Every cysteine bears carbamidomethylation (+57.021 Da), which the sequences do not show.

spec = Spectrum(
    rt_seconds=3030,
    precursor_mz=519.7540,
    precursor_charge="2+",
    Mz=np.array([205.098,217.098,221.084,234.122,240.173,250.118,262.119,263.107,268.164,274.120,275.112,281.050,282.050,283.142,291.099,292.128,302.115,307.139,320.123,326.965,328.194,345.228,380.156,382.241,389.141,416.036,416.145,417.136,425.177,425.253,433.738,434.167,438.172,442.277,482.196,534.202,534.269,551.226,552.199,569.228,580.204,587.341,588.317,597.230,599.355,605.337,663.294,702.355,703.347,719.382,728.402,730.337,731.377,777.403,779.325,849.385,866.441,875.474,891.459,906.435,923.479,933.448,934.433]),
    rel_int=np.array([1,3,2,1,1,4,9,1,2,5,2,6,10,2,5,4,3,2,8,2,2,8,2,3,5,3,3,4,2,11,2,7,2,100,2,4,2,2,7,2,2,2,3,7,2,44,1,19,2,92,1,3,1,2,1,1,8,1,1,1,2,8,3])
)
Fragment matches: y3 +GLR = 345.228, y4 +P = 442.277, y5 +Y = 605.337, y6 +N = 719.382, y7 +F = 866.441, y7++ = 433.738, y8 +G = 923.479, b3 +DGF = 320.123, b4 +N = 434.167, b5 +Y = 597.230, y3-NH3 = 328.194, y4-NH3 = 425.253, y5-NH3 = 588.317, y6-NH3 = 702.355, y8-NH3 = 906.435, b3-H2O = 302.115, b4-NH3 = 417.136, b5-NH3 = 580.204, a3 = 292.128, internal GF = 205.098, internal FN-CO = 234.122, internal FN = 262.119, internal PGL = 268.164
Proposed peptide: DGFNYPGLR
Confidence: almost certain
Next best: nothing close
Precursor mass error: +0.4 ppm
Bond coverage: 6 of 8
Species: Oncorhynchus mykiss
Measured neutral mass: 1037.493 Da
Residues the ladder does not order: G7-R9

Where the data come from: Species: Oncorhynchus mykiss. The sample: material: posterior intestinal mucosa; treatment: mock exposure (sterile tryptic soya broth); time: 3 days post exposure; extract: FASP tryptic digest. For digestion, trypsin was used. Data acquired on TripleTOF 5600.